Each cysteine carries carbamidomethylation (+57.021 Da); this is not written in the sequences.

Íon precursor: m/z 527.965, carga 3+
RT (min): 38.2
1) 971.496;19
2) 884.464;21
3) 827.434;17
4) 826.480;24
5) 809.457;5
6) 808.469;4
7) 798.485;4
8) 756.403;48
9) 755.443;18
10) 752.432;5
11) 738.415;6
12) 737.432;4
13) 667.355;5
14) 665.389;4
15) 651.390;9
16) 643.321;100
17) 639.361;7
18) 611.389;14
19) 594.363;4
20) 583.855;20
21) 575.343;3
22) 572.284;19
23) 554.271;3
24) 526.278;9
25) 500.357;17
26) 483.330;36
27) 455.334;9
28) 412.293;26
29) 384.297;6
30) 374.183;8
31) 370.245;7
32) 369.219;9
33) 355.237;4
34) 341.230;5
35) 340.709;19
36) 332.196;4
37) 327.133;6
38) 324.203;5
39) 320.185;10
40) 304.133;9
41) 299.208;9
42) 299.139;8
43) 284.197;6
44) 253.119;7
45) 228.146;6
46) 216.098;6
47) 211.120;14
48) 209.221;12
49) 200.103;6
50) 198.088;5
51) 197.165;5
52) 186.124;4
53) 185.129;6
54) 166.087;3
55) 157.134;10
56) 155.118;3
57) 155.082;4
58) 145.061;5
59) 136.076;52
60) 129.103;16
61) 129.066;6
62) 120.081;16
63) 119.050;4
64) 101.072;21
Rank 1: KGLLAQSGAIARYYA - confident
Calculated mass: 1580.8675 Da
Bond coverage: 12 of 14
Precursor neutral mass: 1580.873 Da
Residues the ladder does not order: K1-G2, Y14-A15
Matched peaks:
  101.07 imm. Q
  129.07 internal GA
  136.08 imm. Y
  145.06 internal SG
  157.13 internal LA-CO
  185.13 internal LA
  186.12 b2
  198.09 internal QS-H2O
  200.10 internal AQ
  216.10 internal QS
  228.15 internal AR
  253.12 y2
  284.20 internal GLL
  299.14 internal YY-CO
  299.21 b3
  327.13 internal YY
  340.71 b7-H2O²⁺
  341.23 internal IAR
  355.24 internal GLLA
  369.22 b8-H2O²⁺
  384.30 a4
  412.29 b4
  455.33 a5
  483.33 b5
  554.27 y4-H2O
  572.28 y4
  575.34 b12-NH3²⁺
  583.86 b12²⁺
  594.36 b6-NH3
  611.39 b6
  643.32 y5
  665.39 b13²⁺
  737.43 b8-H2O
  738.42 b8-NH3
  755.44 b8
  756.40 y6
  798.49 a9
  808.47 b9-H2O
  809.46 b9-NH3
  826.48 b9
  827.43 y7
  884.46 y8
  971.50 y9

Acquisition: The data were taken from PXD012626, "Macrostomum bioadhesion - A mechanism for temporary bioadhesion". Derived from Macrostomum lignano. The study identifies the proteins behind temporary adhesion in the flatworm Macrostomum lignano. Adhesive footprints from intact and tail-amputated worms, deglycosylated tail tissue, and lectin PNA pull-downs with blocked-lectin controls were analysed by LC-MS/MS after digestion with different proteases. Experimental condition: strain: DV1; material: tail tissue; extract: deglycosylated. Cleavage enzyme: Lys-N. Instrument: Q Exactive, HCD.